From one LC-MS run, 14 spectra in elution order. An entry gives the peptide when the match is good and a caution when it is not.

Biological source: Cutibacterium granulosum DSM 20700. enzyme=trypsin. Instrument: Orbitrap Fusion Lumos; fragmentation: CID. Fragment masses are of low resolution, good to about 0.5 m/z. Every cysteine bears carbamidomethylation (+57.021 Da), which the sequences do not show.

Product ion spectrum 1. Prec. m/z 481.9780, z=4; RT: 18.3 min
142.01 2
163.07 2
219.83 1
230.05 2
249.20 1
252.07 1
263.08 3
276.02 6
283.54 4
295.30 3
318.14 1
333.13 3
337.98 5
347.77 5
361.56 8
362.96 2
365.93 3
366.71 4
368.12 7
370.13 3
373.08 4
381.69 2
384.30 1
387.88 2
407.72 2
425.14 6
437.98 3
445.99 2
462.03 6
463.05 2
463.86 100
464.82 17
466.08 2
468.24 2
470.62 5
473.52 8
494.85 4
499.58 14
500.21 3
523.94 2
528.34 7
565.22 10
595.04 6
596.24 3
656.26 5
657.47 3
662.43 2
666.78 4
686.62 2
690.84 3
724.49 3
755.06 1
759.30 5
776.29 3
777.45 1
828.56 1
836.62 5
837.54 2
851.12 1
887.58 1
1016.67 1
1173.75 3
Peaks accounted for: no ion series assigned
Top hit: unknown

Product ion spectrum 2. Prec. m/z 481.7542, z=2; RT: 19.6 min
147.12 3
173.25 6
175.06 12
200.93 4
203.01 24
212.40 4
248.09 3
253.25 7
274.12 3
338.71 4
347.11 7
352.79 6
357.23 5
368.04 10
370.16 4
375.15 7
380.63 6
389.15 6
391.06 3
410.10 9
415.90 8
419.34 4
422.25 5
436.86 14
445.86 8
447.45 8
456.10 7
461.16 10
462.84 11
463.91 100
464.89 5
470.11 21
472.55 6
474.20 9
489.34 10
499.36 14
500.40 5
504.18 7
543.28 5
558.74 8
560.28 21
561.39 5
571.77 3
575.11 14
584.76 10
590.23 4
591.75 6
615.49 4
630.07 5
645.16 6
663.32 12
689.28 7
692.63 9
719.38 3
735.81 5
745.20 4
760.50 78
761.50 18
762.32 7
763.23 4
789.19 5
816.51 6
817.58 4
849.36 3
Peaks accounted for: y1 147.12, a2 175.06, b2 203.01, y2 248.09, b3 274.12, y3 347.11, a4 375.15, b5-18 456.10, b5 474.20, y5 489.34, y6-17 543.28, y6 560.28, y6 isotope 561.39, y7 689.28, y8 760.50, y8 isotope 761.50, b9 816.51, b9 isotope 817.58
Top hit: AMAEAAAVTK [0.98]

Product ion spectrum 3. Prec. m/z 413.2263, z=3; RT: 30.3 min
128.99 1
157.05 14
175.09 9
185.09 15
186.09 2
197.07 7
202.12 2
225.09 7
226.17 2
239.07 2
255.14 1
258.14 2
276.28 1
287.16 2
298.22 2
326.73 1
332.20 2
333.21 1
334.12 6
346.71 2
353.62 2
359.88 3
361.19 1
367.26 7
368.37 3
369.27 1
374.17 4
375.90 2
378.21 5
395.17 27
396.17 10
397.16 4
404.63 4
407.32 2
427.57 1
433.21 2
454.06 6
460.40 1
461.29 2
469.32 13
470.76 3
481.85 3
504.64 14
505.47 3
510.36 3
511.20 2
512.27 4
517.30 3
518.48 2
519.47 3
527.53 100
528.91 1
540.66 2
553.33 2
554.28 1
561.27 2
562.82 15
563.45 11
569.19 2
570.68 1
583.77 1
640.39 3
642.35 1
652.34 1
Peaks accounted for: a2 or y1-18 157.05, y1 175.09, b2 185.09, y5^2 353.62, b7-18^2 or b7-17^2 395.17, y8^2 527.53, y9^2 562.82
Top hit: IAFLSHHAWR [0.95]

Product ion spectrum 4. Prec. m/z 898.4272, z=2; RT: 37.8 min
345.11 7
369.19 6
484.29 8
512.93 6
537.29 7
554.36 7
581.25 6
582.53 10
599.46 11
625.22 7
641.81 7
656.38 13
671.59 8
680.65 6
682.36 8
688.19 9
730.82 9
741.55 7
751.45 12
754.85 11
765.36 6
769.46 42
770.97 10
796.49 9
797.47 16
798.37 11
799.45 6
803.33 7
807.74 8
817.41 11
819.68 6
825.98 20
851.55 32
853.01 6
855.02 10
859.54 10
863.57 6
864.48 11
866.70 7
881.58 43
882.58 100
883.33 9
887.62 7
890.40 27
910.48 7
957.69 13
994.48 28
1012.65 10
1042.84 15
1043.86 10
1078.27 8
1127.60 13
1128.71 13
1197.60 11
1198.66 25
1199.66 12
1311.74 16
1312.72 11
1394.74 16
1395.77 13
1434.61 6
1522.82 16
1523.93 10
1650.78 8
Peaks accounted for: no ion series assigned
Top hit: unidentified

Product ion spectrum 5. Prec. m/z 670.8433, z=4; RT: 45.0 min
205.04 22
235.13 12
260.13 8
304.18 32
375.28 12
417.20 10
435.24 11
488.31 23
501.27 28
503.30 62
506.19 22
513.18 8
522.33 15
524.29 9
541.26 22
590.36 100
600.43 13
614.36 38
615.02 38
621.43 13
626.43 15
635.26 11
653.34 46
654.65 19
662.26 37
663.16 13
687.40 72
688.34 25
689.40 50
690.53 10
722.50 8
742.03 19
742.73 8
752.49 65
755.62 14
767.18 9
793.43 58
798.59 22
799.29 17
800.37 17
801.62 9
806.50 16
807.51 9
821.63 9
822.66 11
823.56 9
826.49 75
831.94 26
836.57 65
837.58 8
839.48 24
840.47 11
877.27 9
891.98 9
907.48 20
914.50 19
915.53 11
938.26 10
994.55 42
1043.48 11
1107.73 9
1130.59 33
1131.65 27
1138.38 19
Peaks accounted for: no ion series assigned
Top hit: not identified

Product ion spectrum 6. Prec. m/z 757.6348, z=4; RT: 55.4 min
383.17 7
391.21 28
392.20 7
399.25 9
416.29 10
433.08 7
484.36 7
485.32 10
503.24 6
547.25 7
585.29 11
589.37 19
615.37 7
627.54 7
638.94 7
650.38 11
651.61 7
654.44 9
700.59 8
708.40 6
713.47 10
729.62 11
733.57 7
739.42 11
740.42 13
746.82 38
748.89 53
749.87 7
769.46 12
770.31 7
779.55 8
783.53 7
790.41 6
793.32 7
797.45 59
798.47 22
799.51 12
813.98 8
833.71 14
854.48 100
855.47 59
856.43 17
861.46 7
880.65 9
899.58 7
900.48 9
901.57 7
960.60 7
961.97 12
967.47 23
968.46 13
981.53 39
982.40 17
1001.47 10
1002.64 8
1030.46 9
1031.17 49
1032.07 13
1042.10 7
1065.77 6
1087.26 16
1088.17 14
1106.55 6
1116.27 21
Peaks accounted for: no ion series assigned
Top hit: no peptide assigned

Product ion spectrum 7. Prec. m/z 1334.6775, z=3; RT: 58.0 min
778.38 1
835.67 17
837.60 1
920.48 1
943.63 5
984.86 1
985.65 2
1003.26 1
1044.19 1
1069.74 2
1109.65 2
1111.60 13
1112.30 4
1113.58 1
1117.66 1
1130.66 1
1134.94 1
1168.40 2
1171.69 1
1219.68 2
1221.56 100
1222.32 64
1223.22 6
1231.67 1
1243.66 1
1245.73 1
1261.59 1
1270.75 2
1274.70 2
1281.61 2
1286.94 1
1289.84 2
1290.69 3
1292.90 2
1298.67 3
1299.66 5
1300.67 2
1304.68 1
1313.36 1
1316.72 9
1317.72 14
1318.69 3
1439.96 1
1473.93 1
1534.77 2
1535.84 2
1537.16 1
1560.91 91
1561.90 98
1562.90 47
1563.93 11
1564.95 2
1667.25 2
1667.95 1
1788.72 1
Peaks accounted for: no ion series assigned
Top hit: unknown

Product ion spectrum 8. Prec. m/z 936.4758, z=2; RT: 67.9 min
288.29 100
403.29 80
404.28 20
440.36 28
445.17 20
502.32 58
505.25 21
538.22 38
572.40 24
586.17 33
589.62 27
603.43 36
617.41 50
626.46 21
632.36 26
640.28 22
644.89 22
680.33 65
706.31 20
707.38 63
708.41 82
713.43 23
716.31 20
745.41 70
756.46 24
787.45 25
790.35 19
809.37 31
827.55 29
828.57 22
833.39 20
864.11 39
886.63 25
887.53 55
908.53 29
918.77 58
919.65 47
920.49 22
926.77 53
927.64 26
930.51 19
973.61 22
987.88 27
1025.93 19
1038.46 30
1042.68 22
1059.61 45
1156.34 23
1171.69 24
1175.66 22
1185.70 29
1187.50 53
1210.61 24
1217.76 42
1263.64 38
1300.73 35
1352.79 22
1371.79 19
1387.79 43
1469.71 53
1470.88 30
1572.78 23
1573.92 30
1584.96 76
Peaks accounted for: no ion series assigned
Top hit: no reliable match

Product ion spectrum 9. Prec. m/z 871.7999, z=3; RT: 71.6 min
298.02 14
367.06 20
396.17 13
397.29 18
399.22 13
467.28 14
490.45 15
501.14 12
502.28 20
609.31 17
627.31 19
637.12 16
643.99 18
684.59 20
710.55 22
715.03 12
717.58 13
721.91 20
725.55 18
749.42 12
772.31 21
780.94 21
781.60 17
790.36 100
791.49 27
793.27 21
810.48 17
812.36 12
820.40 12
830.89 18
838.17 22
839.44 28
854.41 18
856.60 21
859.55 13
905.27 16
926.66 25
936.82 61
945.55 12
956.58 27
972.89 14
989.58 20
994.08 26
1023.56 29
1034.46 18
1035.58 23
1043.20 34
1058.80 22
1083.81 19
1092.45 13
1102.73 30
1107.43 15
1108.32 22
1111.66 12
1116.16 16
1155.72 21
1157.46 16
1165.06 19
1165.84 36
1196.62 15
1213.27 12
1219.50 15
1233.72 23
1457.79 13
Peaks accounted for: b4 399.22, b6-18 609.31, b6 627.31, y15^2 790.36, y16^2 or y7-18 854.41, b8 905.27, b9 1034.46, y19^2 1043.20, y9 1058.80, y10 1155.72, y21^2 1165.06, b23^2 1233.72, b14 1457.79
Top hit: LGIDEVDYEGPVGLPSVLVEEVRK as its M+1 isotope [0.40] or AMVEAGAPENLITIISTPSVENTKK [0.20]
More than one sequence is compatible with the scan.

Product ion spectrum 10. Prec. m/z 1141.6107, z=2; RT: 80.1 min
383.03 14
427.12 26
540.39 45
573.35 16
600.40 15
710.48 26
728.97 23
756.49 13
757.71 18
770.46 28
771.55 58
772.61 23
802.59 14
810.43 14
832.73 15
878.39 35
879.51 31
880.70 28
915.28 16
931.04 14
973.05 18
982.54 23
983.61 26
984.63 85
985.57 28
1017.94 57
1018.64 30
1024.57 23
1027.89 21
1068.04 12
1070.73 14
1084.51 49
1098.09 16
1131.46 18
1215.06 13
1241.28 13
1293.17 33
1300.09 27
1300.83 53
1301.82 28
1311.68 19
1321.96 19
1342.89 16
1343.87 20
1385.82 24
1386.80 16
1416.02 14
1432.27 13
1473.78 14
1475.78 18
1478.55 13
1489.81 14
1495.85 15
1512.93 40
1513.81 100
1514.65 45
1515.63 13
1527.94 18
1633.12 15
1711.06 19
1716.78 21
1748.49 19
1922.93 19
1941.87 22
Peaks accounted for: no ion series assigned
Top hit: unidentified

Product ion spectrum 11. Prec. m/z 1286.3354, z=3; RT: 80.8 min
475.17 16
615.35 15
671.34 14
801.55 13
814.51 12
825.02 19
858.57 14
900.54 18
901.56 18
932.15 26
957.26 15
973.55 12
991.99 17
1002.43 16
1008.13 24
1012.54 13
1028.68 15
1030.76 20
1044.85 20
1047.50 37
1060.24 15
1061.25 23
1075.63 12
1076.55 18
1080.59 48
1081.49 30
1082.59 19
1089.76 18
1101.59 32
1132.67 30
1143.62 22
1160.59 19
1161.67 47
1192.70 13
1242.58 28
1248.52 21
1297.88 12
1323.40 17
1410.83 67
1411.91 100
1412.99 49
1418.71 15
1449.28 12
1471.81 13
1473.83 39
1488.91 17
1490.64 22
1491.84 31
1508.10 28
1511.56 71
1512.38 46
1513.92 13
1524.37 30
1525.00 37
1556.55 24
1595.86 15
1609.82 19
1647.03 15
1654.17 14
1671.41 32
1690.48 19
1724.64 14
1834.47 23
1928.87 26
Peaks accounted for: no ion series assigned
Top hit: not identified

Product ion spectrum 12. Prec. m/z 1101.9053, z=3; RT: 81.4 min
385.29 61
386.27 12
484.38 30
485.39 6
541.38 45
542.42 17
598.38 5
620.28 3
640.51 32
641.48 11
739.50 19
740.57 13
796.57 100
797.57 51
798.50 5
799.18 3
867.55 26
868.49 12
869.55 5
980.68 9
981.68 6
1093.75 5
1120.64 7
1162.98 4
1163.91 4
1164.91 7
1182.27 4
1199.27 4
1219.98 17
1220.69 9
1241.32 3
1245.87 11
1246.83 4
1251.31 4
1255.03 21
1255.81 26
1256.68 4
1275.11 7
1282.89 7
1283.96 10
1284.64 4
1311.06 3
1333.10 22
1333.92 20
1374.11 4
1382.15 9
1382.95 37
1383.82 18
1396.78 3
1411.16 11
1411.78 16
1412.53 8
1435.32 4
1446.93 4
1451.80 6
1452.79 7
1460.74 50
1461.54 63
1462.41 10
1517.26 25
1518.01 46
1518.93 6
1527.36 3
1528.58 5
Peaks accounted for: y3 385.29, y3 isotope 386.27, y4 484.38, y4 isotope 485.39, y5 541.38, y5 isotope 542.42, y6 640.51, y6 isotope 641.48, y7 739.50, y8 796.57, y8 isotope 797.57, y9 867.55, y9 isotope 868.49, y10 980.68, y10 isotope 981.68, y11 1093.75, y12 1164.91, b12 1220.69, b23-18^2 1245.87, b23^2 or y23-18^2 1255.03, b25^2 1333.10, b26^2 1382.15, b27^2 1411.16, b29^2 1517.26
Top hit: TTAFLATAKDEAYGFEYMEALLAGVVGVLPR [0.90]

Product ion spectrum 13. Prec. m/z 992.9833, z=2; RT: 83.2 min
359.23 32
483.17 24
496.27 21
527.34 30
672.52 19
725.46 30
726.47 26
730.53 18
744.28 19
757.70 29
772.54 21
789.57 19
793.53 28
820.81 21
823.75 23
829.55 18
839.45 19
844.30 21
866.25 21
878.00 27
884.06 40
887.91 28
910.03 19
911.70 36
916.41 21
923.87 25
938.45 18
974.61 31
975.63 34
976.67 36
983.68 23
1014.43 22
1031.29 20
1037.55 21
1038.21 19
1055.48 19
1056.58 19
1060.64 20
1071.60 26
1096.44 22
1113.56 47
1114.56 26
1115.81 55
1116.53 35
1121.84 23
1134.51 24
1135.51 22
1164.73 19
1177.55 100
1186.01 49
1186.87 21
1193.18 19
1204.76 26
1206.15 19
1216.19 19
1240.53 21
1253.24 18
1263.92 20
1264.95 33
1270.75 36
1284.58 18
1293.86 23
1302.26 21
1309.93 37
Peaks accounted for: y6 772.54, b9-18 983.68, b12 1270.75
Top hit: CVDSPAEELPDGWVVRR [0.50]

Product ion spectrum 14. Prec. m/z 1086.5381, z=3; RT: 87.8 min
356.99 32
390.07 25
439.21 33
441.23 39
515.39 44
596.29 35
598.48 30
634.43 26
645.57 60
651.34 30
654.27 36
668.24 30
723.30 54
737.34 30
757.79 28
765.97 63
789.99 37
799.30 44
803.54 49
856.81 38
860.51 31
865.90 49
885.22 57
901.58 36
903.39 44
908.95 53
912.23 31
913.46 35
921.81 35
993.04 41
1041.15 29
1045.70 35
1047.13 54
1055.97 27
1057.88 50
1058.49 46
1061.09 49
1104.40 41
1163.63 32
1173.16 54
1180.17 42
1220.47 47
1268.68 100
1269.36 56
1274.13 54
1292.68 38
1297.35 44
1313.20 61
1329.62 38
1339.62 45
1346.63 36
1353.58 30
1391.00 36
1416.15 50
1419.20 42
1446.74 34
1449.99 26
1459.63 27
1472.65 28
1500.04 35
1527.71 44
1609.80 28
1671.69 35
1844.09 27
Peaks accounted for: no ion series assigned
Top hit: unassigned